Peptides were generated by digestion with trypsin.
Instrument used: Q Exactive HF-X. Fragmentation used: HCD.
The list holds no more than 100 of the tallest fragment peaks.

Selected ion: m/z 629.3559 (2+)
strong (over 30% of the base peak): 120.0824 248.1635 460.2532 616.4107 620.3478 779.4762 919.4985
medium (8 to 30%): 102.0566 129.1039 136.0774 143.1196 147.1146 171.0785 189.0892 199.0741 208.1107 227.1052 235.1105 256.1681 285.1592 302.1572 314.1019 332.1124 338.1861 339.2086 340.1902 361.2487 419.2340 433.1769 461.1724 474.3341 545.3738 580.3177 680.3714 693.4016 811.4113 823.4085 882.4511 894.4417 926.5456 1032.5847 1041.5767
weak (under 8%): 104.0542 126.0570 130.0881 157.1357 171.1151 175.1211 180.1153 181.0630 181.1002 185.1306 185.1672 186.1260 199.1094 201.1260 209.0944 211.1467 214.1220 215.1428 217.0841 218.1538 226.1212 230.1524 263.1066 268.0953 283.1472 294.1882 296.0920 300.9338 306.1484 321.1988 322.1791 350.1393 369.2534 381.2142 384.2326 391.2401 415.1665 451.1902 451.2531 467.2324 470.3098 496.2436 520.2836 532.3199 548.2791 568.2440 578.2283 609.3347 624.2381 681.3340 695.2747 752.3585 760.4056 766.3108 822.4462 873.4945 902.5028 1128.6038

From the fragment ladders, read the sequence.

Precursor m/z 629.3559 at 2+ works out to 1256.697 Da neutral mass.

y series | from C-terminus | start H2O + H+ (19.018):
y1 175.1211: +156.1033 = R
y2 338.1861: +163.0650 = Y
y3 467.2324: +129.0463 = E
y4 580.3177: +113.0853 = L/I
y5 693.4016: +113.0839 = L/I
y6 822.4462: +129.0446 = E
y7 919.4985: +97.0523 = P
y8 1032.5847: +113.0862 = L/I
Gap between the last y ion and the whole peptide (MH+): 225.12 = a gap, perhaps P + Q

In the b series, reading runs from the N-terminus and begins at a proton (1.007):
b2 226.1212: +225.1139 = a gap, perhaps P + Q
b3 339.2086: +113.0874 = L/I

From these steps alone: [225.1139]LPELLEYR. Read L as L or I.

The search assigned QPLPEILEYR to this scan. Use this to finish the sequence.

Gap 225.1139 -> QP (225.111)
Peptide mass: 1256.676 Da (calculated).

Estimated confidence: 99%
Peaks accounted for: 102.06 Imm-E; 136.08 Imm-Y; 175.12 y1; 208.11 b2-H2O; 209.09 b2-NH3; 226.12 b2; 321.20 b3-H2O; 322.18 b3-NH3; 338.19 y2; 339.21 b3; 340.19 internal LPE; 419.23 b4-NH3; 451.25 y7-H2O++; 460.25 y7++; 467.23 y3; 548.28 b5-NH3; 580.32 y4; 620.35 p-H2O++; 693.40 y5; 822.45 y6; 902.50 b8-H2O; 919.50 y7; 1032.58 y8
Likely also present: ESDFYAALITK/2 at m/z 629.33, with 147.11 y1; 217.08 b2; 248.16 y2; 332.11 b3; 361.25 y3; 474.33 y4; 545.37 y5; 616.41 y6; 779.48 y7; 926.55 y8; 1041.58 y9; 1128.60 y10